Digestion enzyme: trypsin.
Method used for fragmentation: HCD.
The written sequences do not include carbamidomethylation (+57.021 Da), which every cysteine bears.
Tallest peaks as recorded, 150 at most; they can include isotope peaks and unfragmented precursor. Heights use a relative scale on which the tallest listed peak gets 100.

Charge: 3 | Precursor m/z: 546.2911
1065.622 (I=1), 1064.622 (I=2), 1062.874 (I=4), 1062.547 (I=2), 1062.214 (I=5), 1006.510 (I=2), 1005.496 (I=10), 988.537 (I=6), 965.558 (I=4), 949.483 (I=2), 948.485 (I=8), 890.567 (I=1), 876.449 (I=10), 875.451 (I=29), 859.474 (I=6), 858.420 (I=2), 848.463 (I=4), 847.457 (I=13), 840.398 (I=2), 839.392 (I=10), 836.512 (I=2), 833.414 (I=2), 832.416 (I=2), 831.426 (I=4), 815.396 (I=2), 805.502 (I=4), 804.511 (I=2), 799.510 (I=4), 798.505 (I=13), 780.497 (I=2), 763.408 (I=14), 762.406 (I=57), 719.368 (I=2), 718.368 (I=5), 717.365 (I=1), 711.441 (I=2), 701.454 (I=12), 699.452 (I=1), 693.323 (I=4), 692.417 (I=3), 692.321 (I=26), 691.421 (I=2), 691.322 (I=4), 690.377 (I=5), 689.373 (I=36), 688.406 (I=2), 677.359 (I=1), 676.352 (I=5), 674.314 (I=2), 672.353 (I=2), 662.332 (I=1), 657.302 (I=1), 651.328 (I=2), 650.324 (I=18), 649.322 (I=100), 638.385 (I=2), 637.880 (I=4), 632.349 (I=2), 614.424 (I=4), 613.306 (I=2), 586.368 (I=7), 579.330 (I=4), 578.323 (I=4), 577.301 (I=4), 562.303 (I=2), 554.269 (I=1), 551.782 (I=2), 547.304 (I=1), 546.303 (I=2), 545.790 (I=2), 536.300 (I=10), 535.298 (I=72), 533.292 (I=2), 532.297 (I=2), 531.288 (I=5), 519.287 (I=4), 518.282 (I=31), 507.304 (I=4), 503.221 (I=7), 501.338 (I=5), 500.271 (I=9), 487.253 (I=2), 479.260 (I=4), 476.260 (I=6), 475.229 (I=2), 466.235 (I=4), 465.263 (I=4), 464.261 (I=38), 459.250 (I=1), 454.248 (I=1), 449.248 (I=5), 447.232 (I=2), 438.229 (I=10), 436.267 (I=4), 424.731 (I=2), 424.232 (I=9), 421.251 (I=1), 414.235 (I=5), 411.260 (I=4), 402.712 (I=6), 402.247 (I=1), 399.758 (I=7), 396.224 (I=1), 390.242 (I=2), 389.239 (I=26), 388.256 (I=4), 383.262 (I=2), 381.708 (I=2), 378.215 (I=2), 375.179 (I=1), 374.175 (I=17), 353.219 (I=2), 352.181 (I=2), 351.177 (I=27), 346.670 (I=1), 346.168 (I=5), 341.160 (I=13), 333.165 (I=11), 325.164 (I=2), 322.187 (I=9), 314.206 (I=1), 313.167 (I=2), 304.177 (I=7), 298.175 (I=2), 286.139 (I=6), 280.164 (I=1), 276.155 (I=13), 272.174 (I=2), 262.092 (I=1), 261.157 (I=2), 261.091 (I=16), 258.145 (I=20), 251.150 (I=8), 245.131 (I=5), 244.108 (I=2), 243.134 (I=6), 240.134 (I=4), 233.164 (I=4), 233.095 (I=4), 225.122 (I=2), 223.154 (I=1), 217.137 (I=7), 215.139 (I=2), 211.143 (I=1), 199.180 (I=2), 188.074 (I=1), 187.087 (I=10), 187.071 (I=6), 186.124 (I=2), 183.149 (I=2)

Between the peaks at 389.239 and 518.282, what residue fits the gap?
Difference 129.043, in line with glutamine (Q) with deamidation (residue mass 129.043).

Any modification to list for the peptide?
Yes. On the peptide: deamidation on Q11.

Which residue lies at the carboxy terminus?
Lysine, written K.

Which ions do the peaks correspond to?
276.155 y2, 389.239 y3, 518.282 y4, 649.322 y5, 325.164 y5^2+, 762.406 y6, 381.708 y6^2+, 948.485 y7, 551.782 y9^2+, 351.177 b3, 464.261 b4, 535.298 b5, 632.349 b6, 689.373 b7, 875.451 b8, 438.229 b8^2+, 988.537 b9, 258.145 y2-18, 500.271 y4-18, 466.235 y7-17^2+, 333.165 b3-18, 447.232 b4-17, 858.420 b8-17, 186.124 a2, 436.267 a4, 507.304 a5, 847.457 a8, 215.139 internal Q[Deamidated]L-28, 217.137 internal LM-28, 223.154 internal HL-28, 233.095 internal MQ[Deamidated]-28, 243.134 internal Q[Deamidated]L, 244.108 internal GW, 245.131 internal LM, 251.150 internal HL, 261.091 internal MQ[Deamidated], 322.187 internal HLA, 341.160 internal PGW, 374.175 internal LMQ[Deamidated], 262.092 internal MQ[Deamidated] iso1, 352.181 b3 iso1, 375.179 internal LMQ[Deamidated] iso1, 390.242 y3 iso1, 465.263 b4 iso1, 519.287 y4 iso1, 536.300 b5 iso1, 650.324 y5 iso1, 651.328 y5 iso2, 690.377 b7 iso1, 763.408 y6 iso1, 848.463 a8 iso1, 876.449 b8 iso1, 949.483 y7 iso1

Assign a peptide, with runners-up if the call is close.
{"NVHLAPGWLMQ[Deamidated]LEK": 0.99}

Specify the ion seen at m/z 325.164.
The m/z 325.164 peak is y5^2+, meaning the last 5 residues (MQLEK), charge 2+.